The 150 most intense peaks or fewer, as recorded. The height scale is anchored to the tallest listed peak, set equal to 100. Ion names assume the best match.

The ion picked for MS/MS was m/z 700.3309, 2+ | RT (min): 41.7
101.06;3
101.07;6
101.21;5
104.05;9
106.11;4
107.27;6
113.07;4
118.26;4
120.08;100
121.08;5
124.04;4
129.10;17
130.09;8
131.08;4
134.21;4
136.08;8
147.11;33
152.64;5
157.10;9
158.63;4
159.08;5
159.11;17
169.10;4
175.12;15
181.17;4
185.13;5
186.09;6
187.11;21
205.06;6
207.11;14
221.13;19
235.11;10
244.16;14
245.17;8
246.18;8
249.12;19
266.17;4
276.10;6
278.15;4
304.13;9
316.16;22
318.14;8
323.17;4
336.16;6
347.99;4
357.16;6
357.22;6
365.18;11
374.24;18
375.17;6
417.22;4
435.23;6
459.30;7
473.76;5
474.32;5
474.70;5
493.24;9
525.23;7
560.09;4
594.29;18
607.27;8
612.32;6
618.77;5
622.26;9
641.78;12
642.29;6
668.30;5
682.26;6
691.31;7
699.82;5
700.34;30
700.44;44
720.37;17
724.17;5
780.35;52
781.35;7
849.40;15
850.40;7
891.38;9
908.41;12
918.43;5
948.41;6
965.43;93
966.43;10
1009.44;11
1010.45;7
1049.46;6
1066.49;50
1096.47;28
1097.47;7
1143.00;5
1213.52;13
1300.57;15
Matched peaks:
- 147.11: y1
- 278.15: y2
- 365.18: y3
- 493.24: y4
- 594.29: y5
- 780.35: y7
- 908.41: y8
- 965.43: y9
- 1066.49: y10
- 607.27: y11++
- 1300.57: y12
- 187.11: b2
- 435.23: b4
- 129.10: y1-H2O
- 130.09: y1-NH3
- 891.38: y8-NH3
- 948.41: y9-NH3
- 474.70: y9-NH3++
- 1049.46: y10-NH3
- 525.23: y10-NH3++
- 641.78: y12-H2O++
- 169.10: b2-H2O
- 316.16: b3-H2O
- 417.22: b4-H2O
- 159.11: a2
- 159.08: int TG
- 186.09: int GQ
- 207.11: int SF-CO
- 221.13: int FT-CO
- 235.11: int SF
- 249.12: int FT
- 318.14: int SFT-H2O
- 336.16: int SFT
- 101.07: Imm-Q
- 104.05: Imm-M
- 120.08: Imm-F
- 121.08: Imm-F M+1
- 966.43: y9 M+1
ID: VSFTGQGETQSMK, probability 99%
Mods: none; Formula: C58H94N16O22S; Precursor error: +1.7 ppm; Backbone bonds with an ion: 11 of 12; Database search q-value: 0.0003; Residues the ladder does not order: G7-E8
Probably co-isolated: VGM[Oxidation]SC[Carbamidomethyl]ESC[Carbamidomethyl]VGAVK [z=2] - b2 157.10, b3 304.13, y4 374.24, y7 720.37, y9 1009.44, y10 1096.47

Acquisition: Taxonomy: Marchantia polymorpha. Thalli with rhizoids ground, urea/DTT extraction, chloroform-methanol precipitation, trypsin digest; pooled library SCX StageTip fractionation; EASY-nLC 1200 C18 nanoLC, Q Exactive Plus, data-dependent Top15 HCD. Recorded for this sample: run type: fraction series; material: thallus with rhizoids; pooled conditions: Tak-1, Tak-2, Mpfer-1, Mpmri-1; extract: strong cation exchange fractionation; fraction: SCX fraction 5. The proteins were cleaved with trypsin. Run on Q Exactive Plus, fragmented with HCD.